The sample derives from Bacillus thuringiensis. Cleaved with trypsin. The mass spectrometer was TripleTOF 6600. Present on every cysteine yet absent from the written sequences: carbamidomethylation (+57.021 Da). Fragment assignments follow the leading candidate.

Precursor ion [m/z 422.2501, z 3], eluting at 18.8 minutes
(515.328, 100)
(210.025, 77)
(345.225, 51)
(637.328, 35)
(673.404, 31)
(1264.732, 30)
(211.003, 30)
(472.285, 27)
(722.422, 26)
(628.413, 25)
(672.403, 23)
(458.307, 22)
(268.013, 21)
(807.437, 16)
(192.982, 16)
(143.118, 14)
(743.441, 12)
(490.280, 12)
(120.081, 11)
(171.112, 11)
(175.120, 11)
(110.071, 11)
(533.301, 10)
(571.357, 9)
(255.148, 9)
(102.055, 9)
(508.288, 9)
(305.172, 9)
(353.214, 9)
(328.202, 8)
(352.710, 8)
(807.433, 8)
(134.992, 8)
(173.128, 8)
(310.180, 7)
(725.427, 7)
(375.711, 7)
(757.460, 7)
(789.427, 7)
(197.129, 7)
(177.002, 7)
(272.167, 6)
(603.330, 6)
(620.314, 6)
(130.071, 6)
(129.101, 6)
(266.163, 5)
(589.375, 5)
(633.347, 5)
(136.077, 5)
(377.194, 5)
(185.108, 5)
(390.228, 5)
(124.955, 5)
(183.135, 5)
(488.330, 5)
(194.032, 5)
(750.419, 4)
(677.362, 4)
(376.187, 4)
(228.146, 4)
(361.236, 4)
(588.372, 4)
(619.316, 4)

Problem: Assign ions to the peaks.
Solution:
515.328 y5
345.225 y3
637.328 b5
1264.732 p
722.422 a6
628.413 y6
458.307 y4
807.437 b7
490.280 b4-H2O
175.120 y1
110.071 imm H
102.055 imm E
508.288 b4
328.202 y3-NH3
375.711 b6^2+
757.460 y7
789.427 b7-H2O
620.314 b5-NH3
266.163 b2
750.419 b6
361.236 b3-H2O
619.316 b5-H2O

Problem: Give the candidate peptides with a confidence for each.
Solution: HKLEELGLGLR
Est. probability: 0.99

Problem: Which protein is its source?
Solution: DNA-directed RNA polymerase subunit alpha (rpoA, Q6HPN2), residues 301 to 311.

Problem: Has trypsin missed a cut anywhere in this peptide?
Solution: Missed after K2; count 1.

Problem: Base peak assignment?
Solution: m/z 515.328 is assigned as y5, that is, the last 5 residues (GLGLR), charge 1+.